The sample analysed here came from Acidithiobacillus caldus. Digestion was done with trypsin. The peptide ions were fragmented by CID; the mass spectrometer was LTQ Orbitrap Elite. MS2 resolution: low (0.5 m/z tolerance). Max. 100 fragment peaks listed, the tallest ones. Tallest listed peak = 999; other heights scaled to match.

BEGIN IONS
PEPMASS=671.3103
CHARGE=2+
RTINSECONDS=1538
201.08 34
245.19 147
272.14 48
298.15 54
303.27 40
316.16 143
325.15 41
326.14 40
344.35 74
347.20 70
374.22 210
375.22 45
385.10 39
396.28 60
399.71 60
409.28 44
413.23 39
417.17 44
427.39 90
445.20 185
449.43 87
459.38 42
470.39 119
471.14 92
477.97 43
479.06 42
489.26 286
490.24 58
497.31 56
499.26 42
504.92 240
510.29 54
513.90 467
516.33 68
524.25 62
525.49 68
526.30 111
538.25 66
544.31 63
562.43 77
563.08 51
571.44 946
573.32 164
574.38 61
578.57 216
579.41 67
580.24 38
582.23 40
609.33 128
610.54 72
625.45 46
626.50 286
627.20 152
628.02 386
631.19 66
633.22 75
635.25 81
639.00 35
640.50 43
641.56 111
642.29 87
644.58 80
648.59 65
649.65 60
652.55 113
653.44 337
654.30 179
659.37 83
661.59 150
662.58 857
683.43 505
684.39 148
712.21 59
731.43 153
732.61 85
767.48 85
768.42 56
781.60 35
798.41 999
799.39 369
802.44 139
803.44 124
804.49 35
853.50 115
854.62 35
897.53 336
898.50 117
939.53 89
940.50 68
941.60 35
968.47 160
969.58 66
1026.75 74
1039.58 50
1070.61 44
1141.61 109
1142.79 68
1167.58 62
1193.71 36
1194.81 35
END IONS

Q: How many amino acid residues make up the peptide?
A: The peptide is 12 residues long.

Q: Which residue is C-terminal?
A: Arginine, written R.

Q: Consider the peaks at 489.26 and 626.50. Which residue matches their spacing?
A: Difference 137.24, in line with histidine (H) (residue mass 137.06).

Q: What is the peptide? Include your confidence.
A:
1) SLDEVDGHDAQR - firm

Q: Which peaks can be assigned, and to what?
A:
m/z 798.41: y7
m/z 571.44: y10^2
m/z 662.58: precursor-H2O^2
m/z 683.43: y6
m/z 513.90: y9^2
m/z 628.02: y11^2
m/z 799.39: y7 M+1
m/z 897.53: y8
m/z 489.26: y4
m/z 626.50: y5
m/z 374.22: y3
m/z 445.20: b4
m/z 968.47: b9
m/z 684.39: y6 M+1
m/z 316.16: b3
m/z 609.33: y5-NH3
m/z 898.50: y8 M+1
m/z 853.50: b8
m/z 526.30: b5-H2O
m/z 1141.61: y10
m/z 427.39: b8^2 or b4-H2O
m/z 449.43: y8^2
m/z 659.37: b6
m/z 516.33: a5
m/z 1142.79: y10 M+1
m/z 969.58: b9 M+1
m/z 544.31: b5
m/z 1167.58: b11
m/z 490.24: y4 M+1
m/z 298.15: b3-H2O
m/z 1039.58: b10
m/z 375.22: y3 M+1
m/z 417.17: a4
m/z 303.27: y2
m/z 854.62: b8 M+1
m/z 201.08: b2